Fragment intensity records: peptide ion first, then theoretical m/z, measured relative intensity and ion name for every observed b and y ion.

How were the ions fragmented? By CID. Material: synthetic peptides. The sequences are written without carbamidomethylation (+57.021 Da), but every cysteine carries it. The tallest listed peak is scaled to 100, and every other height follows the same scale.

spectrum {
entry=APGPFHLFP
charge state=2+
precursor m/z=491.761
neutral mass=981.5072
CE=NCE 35
M/Z | Rel. Int. | Annotation
---: | ---: | ---:
169.097 | 4 | b2
226.119 | 2 | b3
257.145 | 1 | y4^2
263.139 | 10 | y2
376.223 | 2 | y3
379.205 | 5 | y6^2
407.716 | 8 | y7^2
434.229 | 93 | b8^2
456.242 | 12 | y8^2
470.240 | 22 | b5
513.282 | 3 | y4
607.299 | 2 | b6
720.383 | 17 | b7
757.403 | 1 | y6
814.425 | 5 | y7
867.451 | 100 | b8
}

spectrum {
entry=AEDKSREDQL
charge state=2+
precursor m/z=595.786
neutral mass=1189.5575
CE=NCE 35
M/Z | Rel. Int. | Annotation
---: | ---: | ---:
201.087 | 7 | b2
260.160 | 9 | y2
266.124 | 1 | b5^2
316.114 | 6 | b3
344.175 | 1 | b6^2
375.187 | 3 | y3
408.696 | 1 | b7^2
438.233 | 22 | y7^2
444.209 | 3 | b4
466.209 | 23 | b8^2
495.746 | 100 | y8^2
504.230 | 2 | y4
530.239 | 24 | b9^2
531.241 | 13 | b5
560.267 | 6 | y9^2
660.331 | 7 | y5
687.342 | 5 | b6
747.363 | 38 | y6
816.385 | 9 | b7
875.458 | 9 | y7
931.412 | 41 | b8
990.485 | 10 | y8
1059.470 | 1 | b9
1119.528 | 1 | y9
}

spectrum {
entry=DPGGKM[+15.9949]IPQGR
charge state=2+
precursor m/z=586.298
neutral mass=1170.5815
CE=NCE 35
M/Z | Rel. Int. | Annotation
---: | ---: | ---:
175.119 | 1 | y1
213.087 | 1 | b2
228.116 | 1 | b5^2
232.140 | 1 | y2
270.108 | 1 | b3
327.130 | 1 | b4
358.176 | 1 | b7^2
359.189 | 1 | y6^2
360.199 | 1 | y3
423.237 | 1 | y7^2
451.747 | 1 | y8^2
455.225 | 1 | b5
457.252 | 2 | y4
480.258 | 3 | y9^2
499.242 | 1 | b10^2
528.785 | 100 | y10^2
570.336 | 1 | y5
602.260 | 1 | b6
715.344 | 1 | b7
717.371 | 1 | y6
812.397 | 1 | b8
845.466 | 1 | y7
902.488 | 1 | y8
940.456 | 1 | b9
959.509 | 1 | y9
997.477 | 1 | b10
}

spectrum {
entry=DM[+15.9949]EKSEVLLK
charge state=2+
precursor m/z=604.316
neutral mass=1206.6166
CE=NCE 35
M/Z | Rel. Int. | Annotation
---: | ---: | ---:
260.197 | 19 | y2
263.070 | 10 | b2
301.200 | 1 | y5^2
304.123 | 1 | b5^2
368.645 | 1 | b6^2
373.281 | 12 | y3
392.112 | 11 | b3
408.763 | 3 | y7^2
418.179 | 2 | b7^2
472.349 | 22 | y4
473.284 | 10 | y8^2
474.721 | 4 | b8^2
520.207 | 4 | b4
531.263 | 1 | b9^2
546.802 | 100 | y9^2
601.392 | 1 | y5
607.239 | 1 | b5
688.424 | 49 | y6
736.282 | 14 | b6
816.519 | 26 | y7
835.350 | 18 | b7
945.562 | 34 | y8
948.434 | 36 | b8
1061.518 | 32 | b9
}

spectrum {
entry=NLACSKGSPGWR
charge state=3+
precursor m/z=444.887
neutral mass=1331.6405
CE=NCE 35
M/Z | Rel. Int. | Annotation
---: | ---: | ---:
175.119 | 1 | y1
181.103 | 1 | y2^2
228.134 | 13 | b2
258.140 | 7 | y4^2
299.171 | 2 | b3
301.656 | 1 | y5^2
330.167 | 1 | y6^2
337.668 | 1 | b6^2
361.198 | 1 | y2
366.179 | 1 | b7^2
394.214 | 1 | y7^2
409.695 | 7 | b8^2
418.220 | 2 | y3
437.730 | 3 | y8^2
458.221 | 1 | b9^2
459.202 | 1 | b4
515.273 | 9 | y4
517.745 | 9 | y9^2
546.234 | 1 | b5
553.264 | 100 | y10^2
579.772 | 1 | b11^2
602.305 | 1 | y5
609.806 | 4 | y11^2
659.326 | 1 | y6
674.329 | 1 | b6
731.350 | 1 | b7
787.421 | 1 | y7
818.383 | 2 | b8
874.453 | 1 | y8
}

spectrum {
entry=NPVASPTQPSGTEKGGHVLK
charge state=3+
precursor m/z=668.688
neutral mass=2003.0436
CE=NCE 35
M/Z | Rel. Int. | Annotation
---: | ---: | ---:
212.103 | 3 | b2
260.197 | 1 | y2
277.176 | 1 | y5^2
311.171 | 12 | b3
359.265 | 1 | y3
369.735 | 1 | y7^2
382.208 | 10 | b4
434.256 | 2 | y8^2
469.241 | 6 | b5
496.324 | 1 | y4
513.291 | 2 | y10^2
553.346 | 1 | y5
566.293 | 1 | b6
605.333 | 5 | y12^2
610.367 | 2 | y6
719.886 | 2 | y14^2
726.360 | 1 | b15^2
738.462 | 1 | y7
768.412 | 62 | y15^2
795.400 | 1 | b8
811.928 | 75 | y16^2
823.400 | 1 | b17^2
847.447 | 100 | y17^2
867.505 | 1 | y8
872.934 | 1 | b18^2
896.981 | 16 | y18^2
945.508 | 1 | y19^2
968.552 | 1 | y9
979.484 | 1 | b10
1025.574 | 1 | y10
1036.506 | 1 | b11
1112.606 | 1 | y11
1209.659 | 2 | y12
1266.596 | 1 | b13
}